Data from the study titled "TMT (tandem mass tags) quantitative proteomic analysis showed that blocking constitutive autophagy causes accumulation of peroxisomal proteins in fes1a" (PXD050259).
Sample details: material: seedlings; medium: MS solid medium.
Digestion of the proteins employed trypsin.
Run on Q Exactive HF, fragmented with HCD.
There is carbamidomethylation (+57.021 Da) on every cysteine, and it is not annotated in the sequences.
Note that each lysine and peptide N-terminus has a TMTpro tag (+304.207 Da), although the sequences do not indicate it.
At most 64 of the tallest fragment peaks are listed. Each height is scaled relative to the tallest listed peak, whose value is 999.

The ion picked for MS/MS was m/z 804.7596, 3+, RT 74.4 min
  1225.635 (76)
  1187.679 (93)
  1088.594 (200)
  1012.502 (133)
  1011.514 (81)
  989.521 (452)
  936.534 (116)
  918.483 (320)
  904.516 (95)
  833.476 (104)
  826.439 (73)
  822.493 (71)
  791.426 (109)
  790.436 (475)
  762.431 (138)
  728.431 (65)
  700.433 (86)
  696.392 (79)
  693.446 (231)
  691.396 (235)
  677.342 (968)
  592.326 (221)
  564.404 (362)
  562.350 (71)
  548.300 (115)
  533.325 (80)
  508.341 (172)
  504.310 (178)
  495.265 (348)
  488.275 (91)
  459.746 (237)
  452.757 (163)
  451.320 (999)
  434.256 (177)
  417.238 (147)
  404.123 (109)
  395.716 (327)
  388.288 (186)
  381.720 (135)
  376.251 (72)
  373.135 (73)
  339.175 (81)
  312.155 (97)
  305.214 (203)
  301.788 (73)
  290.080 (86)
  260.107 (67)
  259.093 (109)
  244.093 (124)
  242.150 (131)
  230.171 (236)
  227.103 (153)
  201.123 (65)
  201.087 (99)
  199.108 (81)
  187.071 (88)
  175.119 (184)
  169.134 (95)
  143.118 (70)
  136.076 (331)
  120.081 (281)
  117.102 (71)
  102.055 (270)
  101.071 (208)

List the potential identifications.
ENELQAVVCENEELK [0.99]

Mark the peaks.
mz,ion
101.071,immonium Q
102.055,immonium E
305.214,tag ion
373.135,int. ENE
404.123,int. CEN
434.256,b1
451.320,y1
548.300,b2
564.404,y2
677.342,b3
693.446,y3
822.493,y4
918.483,b5
936.534,y5
989.521,b6
1088.594,b7